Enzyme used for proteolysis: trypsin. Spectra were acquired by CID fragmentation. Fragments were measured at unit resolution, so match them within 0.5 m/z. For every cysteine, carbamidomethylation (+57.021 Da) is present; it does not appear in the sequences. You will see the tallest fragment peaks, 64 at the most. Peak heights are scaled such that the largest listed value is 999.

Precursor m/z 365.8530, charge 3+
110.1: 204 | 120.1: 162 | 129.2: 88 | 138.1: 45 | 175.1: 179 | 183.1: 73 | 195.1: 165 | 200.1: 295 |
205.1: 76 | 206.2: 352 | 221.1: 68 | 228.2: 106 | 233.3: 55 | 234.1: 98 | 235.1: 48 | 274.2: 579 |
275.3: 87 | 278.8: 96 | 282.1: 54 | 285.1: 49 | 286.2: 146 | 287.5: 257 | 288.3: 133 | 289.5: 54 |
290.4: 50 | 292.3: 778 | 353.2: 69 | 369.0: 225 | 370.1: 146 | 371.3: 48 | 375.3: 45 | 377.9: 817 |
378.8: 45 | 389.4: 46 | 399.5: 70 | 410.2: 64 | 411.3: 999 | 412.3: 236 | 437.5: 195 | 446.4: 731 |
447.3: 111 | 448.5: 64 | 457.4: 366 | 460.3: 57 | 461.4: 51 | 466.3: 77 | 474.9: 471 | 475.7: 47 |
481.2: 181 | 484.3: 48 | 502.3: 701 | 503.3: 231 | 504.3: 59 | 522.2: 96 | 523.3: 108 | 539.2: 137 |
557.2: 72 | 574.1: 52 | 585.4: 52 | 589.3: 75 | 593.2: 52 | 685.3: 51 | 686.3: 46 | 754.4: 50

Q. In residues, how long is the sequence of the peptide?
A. Length: 10 residues.

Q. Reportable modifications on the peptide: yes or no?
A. No, none to report.

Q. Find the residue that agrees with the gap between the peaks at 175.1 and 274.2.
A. Spacing 99.1 -> valine (V), residue mass 99.1.

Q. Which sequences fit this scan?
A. FGHGSAQHVR, 0.99

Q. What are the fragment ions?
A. y1 (175.1), y2 (274.2), y3 (411.3), y3^2+ (206.2), y4 (539.2), y7 (754.4), y7^2+ (377.9), y8^2+ (446.4), y9^2+ (474.9), b2 (205.1), b4^2+ (200.1), b6 (557.2), b7 (685.3), y4-17 (522.2), H immonium (110.1), F immonium (120.1), y3 M+1 (412.3)

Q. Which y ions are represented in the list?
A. y1, y2, y3, y4, y7, y8 and y9.

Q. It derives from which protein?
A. Antigen 43 (flu, P39180, Escherichia coli), residues 910 to 919.